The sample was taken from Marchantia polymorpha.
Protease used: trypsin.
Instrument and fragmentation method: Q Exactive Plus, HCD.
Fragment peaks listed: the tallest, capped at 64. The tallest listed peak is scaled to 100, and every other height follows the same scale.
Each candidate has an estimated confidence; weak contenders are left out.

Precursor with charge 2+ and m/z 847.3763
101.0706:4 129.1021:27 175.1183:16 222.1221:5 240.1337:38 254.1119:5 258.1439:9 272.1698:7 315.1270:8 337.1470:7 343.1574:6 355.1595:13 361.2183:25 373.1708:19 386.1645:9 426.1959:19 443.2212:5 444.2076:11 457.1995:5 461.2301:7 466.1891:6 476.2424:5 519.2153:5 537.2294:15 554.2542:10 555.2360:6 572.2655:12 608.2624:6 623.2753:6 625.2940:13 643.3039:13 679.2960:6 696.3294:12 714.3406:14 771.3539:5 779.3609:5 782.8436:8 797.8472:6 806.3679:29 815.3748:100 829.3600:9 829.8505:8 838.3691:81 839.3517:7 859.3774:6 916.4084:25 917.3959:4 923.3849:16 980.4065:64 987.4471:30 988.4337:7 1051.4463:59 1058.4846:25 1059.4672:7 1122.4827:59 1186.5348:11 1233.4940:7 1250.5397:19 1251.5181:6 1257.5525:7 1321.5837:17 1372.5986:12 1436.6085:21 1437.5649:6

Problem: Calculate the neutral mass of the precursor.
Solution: 1692.738 Da = 2 × (m/z − 1.00728).

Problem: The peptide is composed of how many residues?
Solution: Residue count: 16.

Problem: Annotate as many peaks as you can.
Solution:
- 101.0706: Q immonium
- 175.1183: y1
- 240.1337: b2-18
- 258.1439: b2
- 315.1270: internal DAQ
- 355.1595: b3-18
- 361.2183: y3
- 373.1708: b3
- 386.1645: internal DAQA
- 426.1959: b4-18
- 443.2212: internal KDAQ
- 444.2076: b4
- 476.2424: y4
- 554.2542: b5-18
- 555.2360: b5-17
- 572.2655: b5
- 623.2753: y5
- 625.2940: b6-18
- 643.3039: b6
- 696.3294: b7-18
- 714.3406: b7
- 771.3539: b8
- 782.8436: y15(2+)
- 815.3748: precursor-64(2+)
- 838.3691: precursor-18(2+)
- 916.4084: y9-64
- 923.3849: y8
- 980.4065: y9
- 987.4471: y10-64
- 1051.4463: y10
- 1058.4846: y11-64
- 1122.4827: y11
- 1186.5348: y12-64
- 1250.5397: y12
- 1321.5837: y13
- 1372.5986: y14-64
- 1436.6085: y14

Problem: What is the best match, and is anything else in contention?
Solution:
  EKDAQAAGGNEM(ox)DSVR (near certain)

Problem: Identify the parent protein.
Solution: Magnesium-protoporphyrin IX methyltransferase C-terminal domain-containing protein (AXG93_4242s1170, A0A176VXG3), residues 86 to 101 (shared; other genes: 1).

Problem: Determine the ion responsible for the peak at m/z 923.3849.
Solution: m/z 923.3849 is assigned as y8, that is, the last 8 residues (GNEMDSVR), charge 1+.